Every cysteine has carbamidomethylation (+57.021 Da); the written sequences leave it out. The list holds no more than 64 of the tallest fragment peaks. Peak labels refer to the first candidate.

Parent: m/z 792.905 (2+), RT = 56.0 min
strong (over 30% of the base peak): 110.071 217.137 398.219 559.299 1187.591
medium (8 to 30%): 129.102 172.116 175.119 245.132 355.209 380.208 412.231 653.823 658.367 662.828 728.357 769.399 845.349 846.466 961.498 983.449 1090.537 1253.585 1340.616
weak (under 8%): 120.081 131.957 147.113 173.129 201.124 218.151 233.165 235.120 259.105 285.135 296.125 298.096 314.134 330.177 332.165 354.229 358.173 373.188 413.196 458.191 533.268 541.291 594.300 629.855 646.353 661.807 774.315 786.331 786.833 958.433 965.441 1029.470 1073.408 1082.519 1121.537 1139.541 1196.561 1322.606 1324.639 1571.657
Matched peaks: 1187.591 = y11, 110.071 = Imm-H, 398.219 = b3, 653.823 = y12-H2O++, 662.828 = y12++, 380.208 = b3-H2O, 175.119 = y1, 846.466 = y8, 1090.537 = y10, 961.498 = y9, 594.300 = y11++, 235.120 = int(HP), 120.081 = Imm-F, 285.135 = int(FH), 533.268 = y5, 646.353 = y6, 201.124 = int(TV), 1324.639 = y12, 173.129 = int(TV-CO), 233.165 = a2
Potential peptides: {"LFHPEDTVISVGDR": "99%"}
Formula: C70H109N19O23
Monoisotopic mass: 1583.7944 Da
Explained intensity: 44%
Bonds covered: 8 of 13
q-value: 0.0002

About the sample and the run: Sampled organism(s): Dehalobacter restrictus. The proteins had been digested by trypsin. Instrument: Orbitrap Exploris 480, HCD.